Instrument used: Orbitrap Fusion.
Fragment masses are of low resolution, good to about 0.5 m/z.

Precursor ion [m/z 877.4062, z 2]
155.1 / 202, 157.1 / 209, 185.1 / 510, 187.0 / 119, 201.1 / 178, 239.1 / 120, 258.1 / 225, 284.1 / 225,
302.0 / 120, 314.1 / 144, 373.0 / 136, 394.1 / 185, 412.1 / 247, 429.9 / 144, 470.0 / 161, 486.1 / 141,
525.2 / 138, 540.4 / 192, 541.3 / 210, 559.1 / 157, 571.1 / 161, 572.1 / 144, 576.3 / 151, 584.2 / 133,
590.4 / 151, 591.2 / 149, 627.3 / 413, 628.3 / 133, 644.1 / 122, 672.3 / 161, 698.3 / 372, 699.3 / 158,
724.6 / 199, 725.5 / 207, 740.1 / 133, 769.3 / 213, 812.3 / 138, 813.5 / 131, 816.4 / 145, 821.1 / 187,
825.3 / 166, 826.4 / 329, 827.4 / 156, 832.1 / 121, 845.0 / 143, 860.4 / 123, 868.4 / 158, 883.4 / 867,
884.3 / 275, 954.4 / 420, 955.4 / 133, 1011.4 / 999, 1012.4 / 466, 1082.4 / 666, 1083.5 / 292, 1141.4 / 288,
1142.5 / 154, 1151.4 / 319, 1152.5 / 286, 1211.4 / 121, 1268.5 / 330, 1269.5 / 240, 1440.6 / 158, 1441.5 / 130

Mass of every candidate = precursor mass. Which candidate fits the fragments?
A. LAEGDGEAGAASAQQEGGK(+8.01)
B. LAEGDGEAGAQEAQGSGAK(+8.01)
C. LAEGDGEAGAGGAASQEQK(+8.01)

Select C (LAEGDGEAGAGGAASQEQK(+8.01)). How many b and y ions does each candidate match? 16 for A, 14 for B and 20 for C.

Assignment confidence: 0.99
Marked peaks:
| m/z | ion |
|---|---|
| 155.1 | y1 |
| 412.1 | y3 |
| 540.4 | y4 |
| 627.3 | y5 |
| 698.3 | y6 |
| 769.3 | y7 |
| 826.4 | y8 |
| 883.4 | y9 |
| 954.4 | y10 |
| 1011.4 | y11 |
| 1082.4 | y12 |
| 1211.4 | y13 |
| 1268.5 | y14 |
| 1440.6 | y16 |
| 821.1 | y18++ |
| 185.1 | b2 |
| 314.1 | b3 |
| 486.1 | b5 |
| 672.3 | b7 |
| 394.1 | y3-H2O |
| 525.2 | b6-H2O |
| 157.1 | a2 |
| 644.1 | a7 |
| 868.4 | parent-H2O++ |
| 628.3 | y5 isotope |
| 699.3 | y6 isotope |
| 827.4 | y8 isotope |
| 884.3 | y9 isotope |
| 955.4 | y10 isotope |
| 1012.4 | y11 isotope |
| 1083.5 | y12 isotope |
| 1269.5 | y14 isotope |
| 1441.5 | y16 isotope |